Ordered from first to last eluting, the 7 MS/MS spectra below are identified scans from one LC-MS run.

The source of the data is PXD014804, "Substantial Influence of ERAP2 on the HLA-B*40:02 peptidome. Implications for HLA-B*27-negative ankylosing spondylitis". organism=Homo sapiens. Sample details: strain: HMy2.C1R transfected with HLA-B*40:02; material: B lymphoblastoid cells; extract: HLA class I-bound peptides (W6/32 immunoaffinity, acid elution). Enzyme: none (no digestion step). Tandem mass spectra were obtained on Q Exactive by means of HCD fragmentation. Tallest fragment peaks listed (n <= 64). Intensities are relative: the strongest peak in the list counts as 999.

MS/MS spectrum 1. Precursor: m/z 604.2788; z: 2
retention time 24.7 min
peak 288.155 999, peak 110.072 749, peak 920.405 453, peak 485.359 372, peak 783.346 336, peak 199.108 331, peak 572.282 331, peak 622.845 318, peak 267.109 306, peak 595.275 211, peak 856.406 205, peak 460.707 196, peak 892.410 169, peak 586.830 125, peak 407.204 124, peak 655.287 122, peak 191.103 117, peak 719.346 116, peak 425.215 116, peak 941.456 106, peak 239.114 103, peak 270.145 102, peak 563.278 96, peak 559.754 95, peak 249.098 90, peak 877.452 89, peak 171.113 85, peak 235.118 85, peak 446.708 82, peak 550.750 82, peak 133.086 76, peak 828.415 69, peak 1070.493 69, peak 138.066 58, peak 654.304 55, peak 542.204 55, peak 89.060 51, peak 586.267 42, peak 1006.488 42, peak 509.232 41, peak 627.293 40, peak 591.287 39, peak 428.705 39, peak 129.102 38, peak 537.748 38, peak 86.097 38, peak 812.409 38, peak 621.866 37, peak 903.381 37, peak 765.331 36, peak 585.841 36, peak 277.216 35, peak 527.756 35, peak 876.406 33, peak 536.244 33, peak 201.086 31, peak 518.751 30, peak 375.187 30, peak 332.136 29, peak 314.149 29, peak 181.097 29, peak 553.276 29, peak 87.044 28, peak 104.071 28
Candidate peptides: {"HEM[Oxidation]QIQHPTA": "very high, 99%"}
Precursor mass error: -1.7 ppm
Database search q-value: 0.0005
From protein: T-complex protein 1 subunit zeta (CCT6A, P40227)
Protein positions: 65-74
Taxon: Homo sapiens
Assigned peaks:
ion	m/z
immonium L/I	86.10
immonium H	110.07
internal PT-CO	171.11
internal PT-H2O	181.10
y2	191.10
internal PT	199.11
internal HP	235.12
a2	239.11
b2-H2O	249.10
b2	267.11
y3-H2O	270.15
y3	288.16
y4-H2O	407.20
y4	425.22
b7++	460.71
b8++	509.23
y5-NH3	536.24
b4	542.20
b9-H2O++	550.75
y5	553.28
b9++	559.75
precursor-CH4SO++	572.28
b5-CH4SO	591.29
precursor-H2O++	595.28
a5	627.29
b5	655.29
b6-CH4SO	719.35
b6-H2O	765.33
b6	783.35
b7-CH4SO	856.41
y8-CH4SO	877.45
a7	892.41
b7-NH3	903.38
b7	920.41
y8	941.46
y9	1070.49

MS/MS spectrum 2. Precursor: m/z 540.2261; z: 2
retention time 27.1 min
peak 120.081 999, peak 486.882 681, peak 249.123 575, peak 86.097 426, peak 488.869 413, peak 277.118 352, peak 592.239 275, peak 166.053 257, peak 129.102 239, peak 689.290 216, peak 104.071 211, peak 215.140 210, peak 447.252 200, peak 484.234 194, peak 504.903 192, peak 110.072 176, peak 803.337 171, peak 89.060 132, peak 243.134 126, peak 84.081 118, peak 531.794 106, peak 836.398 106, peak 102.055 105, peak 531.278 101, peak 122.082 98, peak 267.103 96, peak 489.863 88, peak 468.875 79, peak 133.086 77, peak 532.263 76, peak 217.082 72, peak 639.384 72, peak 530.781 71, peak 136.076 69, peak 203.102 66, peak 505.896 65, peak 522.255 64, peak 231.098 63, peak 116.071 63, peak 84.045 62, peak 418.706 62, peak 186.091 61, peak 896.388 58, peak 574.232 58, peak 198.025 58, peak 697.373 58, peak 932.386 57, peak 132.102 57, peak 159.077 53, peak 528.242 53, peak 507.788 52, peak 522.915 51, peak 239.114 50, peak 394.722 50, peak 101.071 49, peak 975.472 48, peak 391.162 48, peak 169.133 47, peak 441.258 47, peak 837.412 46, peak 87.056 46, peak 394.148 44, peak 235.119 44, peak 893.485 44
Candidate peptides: {"FENPHTSTM[Oxidation]": "very high, 99%"}
Precursor mass error: -1.2 ppm
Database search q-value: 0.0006
From protein: A-type voltage-gated potassium channel KCND2 (KCND2, Q9NZV8)
Protein positions: 175-183
Taxon: Homo sapiens
Assigned peaks:
ion	m/z
immonium E-H2O	84.05
immonium N	87.06
immonium E	102.06
immonium H	110.07
immonium F	120.08
y1	166.05
y2-CH4SO	203.10
a2	249.12
y2	267.10
b2	277.12
b3	391.16
y5-CH4SO	528.24
y5-H2O	574.23
y5	592.24
y6	689.29
y7	803.34
b8-H2O	896.39
y8	932.39

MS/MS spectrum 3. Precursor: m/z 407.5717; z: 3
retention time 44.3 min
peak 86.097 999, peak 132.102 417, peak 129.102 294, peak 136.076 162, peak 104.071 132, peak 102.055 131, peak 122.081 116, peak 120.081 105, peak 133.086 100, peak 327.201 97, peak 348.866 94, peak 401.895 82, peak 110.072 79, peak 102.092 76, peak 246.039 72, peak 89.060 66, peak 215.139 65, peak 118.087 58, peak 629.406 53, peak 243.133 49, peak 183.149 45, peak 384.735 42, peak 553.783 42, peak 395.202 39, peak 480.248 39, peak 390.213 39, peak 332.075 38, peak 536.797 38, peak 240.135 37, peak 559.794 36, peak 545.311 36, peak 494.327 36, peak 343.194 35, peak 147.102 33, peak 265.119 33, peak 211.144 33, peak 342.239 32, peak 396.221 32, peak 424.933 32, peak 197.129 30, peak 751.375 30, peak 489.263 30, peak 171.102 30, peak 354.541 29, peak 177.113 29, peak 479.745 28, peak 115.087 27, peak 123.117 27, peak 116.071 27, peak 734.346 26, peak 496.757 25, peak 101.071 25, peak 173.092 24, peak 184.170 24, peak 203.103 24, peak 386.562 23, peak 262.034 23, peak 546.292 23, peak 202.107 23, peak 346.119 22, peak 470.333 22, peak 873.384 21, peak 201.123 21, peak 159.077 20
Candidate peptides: {"KEHENLKPLL": "high, 90%"}
Precursor mass error: +0.7 ppm
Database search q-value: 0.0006
From protein: GRIP and coiled-coil domain-containing protein 2 (GCC2, Q8IWJ2)
Protein positions: 904-913
Taxon: Homo sapiens
Assigned peaks:
ion	m/z
immonium L/I	86.10
immonium E	102.06
immonium H	110.07
y1	132.10
internal PL-CO	183.15
internal PL	211.14
b2-H2O	240.14
y3	342.24
b3	395.20
precursor-NH3+++	401.90
y4	470.33
b8-NH3++	480.25
b9-NH3++	536.80
b9++	545.31
b6-NH3	734.35
b6	751.38

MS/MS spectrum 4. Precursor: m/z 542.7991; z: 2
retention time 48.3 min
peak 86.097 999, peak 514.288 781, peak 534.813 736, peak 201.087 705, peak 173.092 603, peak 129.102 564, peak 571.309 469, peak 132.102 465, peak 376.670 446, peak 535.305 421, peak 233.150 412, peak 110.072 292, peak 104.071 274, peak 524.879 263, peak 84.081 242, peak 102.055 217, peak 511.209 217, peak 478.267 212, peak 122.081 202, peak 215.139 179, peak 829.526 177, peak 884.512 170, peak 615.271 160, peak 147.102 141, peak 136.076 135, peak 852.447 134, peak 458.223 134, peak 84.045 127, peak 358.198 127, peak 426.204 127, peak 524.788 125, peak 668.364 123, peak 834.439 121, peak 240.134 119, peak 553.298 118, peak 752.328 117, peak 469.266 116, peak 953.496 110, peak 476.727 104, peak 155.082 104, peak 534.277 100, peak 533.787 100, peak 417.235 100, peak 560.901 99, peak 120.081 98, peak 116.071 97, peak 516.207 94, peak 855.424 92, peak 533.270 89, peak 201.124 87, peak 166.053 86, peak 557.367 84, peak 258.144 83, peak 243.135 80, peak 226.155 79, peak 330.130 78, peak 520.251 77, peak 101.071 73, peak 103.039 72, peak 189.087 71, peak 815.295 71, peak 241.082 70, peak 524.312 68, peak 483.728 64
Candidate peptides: {"AEEKIPPSTL": "very high, 99%"}
Precursor mass error: +2.3 ppm
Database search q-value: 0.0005
From protein: Sterol regulatory element-binding protein 2 (SREBF2, Q12772)
Protein positions: 704-713
Taxon: Homo sapiens
Assigned peaks:
ion	m/z
immonium E-H2O	84.05
immonium K-NH3	84.08
immonium L/I	86.10
immonium E	102.06
y1	132.10
a2	173.09
internal ST	189.09
b2	201.09
y2-H2O	215.14
y2	233.15
internal EK-H2O	240.13
internal EK	258.14
b3	330.13
y4	417.24
b4	458.22
y5	514.29
b5-H2O	553.30
b5	571.31
b6	668.36
b8-H2O	834.44
b8	852.45
y8	884.51
b9	953.50

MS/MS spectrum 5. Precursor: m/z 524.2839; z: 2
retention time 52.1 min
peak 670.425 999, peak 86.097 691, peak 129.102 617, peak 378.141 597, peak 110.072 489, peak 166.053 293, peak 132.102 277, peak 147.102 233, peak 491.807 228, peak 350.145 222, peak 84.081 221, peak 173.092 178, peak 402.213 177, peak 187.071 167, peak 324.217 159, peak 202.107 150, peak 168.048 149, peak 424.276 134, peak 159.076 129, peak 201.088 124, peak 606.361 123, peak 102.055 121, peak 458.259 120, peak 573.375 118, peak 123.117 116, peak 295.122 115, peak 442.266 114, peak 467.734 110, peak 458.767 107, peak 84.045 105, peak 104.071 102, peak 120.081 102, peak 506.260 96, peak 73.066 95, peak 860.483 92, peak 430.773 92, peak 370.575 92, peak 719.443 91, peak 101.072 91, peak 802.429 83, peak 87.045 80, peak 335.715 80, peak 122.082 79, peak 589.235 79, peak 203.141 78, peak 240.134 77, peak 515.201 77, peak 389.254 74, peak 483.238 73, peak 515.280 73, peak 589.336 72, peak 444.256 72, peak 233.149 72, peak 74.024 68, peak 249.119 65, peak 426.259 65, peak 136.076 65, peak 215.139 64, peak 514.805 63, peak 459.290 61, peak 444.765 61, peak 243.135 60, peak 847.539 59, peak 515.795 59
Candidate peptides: {"[Gln->pyro-Glu]-QEHPAIRTL": "very high, 99%"}
Precursor mass error: +2.2 ppm
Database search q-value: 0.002
From protein: Ran-binding protein 6 (RANBP6, O60518)
Protein positions: 192-200
Taxon: Homo sapiens
Assigned peaks:
ion	m/z
a1	84.05
immonium L/I	86.10
immonium Q	101.07
immonium E	102.06
immonium H	110.07
y1	132.10
y2-H2O	215.14
y2	233.15
y6++	335.72
a3	350.15
b3	378.14
y3	389.25
precursor-H2O++	515.28
y5	573.38
y6	670.43
Likely co-fragmented peptide: AEKLFKQAL, 2+, precursor 524.31. Ions: b2 201.09, y2 203.14, b4 442.27, y4 459.29, b5 589.34, y5 606.36, y6 719.44, y7 847.54

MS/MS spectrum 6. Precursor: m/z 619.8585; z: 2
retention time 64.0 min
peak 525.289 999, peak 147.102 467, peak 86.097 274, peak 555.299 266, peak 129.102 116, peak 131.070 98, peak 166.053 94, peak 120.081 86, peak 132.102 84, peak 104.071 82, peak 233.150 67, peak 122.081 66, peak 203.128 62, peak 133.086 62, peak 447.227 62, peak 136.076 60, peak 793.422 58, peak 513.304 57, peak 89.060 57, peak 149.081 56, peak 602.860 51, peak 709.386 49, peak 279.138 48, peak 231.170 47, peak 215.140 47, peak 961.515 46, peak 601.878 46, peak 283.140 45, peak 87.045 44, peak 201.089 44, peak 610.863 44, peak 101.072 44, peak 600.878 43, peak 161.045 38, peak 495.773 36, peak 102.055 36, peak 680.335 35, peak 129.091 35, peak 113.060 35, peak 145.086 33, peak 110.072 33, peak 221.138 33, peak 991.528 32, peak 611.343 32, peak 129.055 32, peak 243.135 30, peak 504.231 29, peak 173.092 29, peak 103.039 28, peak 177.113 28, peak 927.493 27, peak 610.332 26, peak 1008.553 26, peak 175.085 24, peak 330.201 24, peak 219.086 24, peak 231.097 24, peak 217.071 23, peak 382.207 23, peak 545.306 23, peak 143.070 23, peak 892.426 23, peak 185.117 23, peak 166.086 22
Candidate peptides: {"QEVKLQPGQVL": "high, 85%"}
Precursor mass error: -0.5 ppm
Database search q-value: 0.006
From protein: Aprataxin (APTX, Q7Z2E3)
Protein positions: 91-101
Taxon: Homo sapiens
Assigned peaks:
ion	m/z
immonium L/I	86.10
a1	101.07
immonium E	102.06
y1	132.10
y2	231.17
b9-H2O++	495.77
y5	513.30
b10-H2O++	545.31
precursor-H2O++	610.86
precursor-NH3++	611.34
b6-NH3	709.39
b9-NH3	991.53
b9	1008.55

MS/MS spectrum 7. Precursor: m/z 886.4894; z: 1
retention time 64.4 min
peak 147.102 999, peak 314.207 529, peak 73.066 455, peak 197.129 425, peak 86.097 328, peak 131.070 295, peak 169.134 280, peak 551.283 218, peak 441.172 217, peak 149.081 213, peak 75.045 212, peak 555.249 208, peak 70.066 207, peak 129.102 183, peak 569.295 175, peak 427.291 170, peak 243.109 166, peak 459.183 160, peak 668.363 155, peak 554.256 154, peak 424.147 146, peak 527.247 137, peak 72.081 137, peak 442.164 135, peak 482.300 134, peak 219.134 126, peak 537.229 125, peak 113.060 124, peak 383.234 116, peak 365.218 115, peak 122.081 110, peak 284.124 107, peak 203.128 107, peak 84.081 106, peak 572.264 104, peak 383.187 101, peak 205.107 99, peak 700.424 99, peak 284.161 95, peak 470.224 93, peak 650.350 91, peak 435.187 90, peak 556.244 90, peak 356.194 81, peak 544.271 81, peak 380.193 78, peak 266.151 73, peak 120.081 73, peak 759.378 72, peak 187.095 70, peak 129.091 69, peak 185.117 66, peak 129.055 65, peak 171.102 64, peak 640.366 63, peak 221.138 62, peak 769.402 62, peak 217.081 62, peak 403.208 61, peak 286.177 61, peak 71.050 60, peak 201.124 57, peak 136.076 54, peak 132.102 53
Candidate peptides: {"GEPVSVVTV": "high, 95%"}
Precursor mass error: +1.6 ppm
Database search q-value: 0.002
From protein: FH1/FH2 domain-containing protein 1 (FHOD1, Q9Y613)
Protein positions: 10-18
Taxon: Homo sapiens
Assigned peaks:
ion	m/z
immonium P	70.07
immonium V	72.08
y2-H2O	201.12
y2	219.13
b3	284.12
b4	383.19
b5	470.22
b6-H2O	551.28
b6	569.30
a7	640.37
b7-H2O	650.35
b7	668.36
y7	700.42
b8	769.40